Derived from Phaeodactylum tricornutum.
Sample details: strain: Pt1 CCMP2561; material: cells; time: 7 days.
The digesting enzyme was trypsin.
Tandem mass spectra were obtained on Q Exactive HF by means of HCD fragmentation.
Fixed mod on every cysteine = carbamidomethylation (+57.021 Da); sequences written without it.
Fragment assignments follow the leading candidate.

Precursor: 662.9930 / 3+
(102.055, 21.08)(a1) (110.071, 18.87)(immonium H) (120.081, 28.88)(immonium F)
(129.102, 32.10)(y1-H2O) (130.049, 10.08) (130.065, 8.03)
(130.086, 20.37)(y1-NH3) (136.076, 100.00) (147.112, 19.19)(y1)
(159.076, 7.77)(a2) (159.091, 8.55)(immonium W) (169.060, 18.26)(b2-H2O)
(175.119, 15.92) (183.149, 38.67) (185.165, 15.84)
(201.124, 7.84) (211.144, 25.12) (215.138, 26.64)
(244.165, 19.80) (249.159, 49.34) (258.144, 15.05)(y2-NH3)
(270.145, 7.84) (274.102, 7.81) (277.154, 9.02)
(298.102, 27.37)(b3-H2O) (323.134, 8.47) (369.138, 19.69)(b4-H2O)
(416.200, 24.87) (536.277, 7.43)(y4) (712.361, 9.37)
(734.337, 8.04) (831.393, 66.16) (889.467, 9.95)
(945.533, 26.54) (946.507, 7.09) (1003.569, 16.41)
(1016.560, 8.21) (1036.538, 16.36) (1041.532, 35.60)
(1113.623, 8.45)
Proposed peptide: EGEAATLQHQTWVNFQK
Certainty: tentative
Neutral mass: 1985.957 Da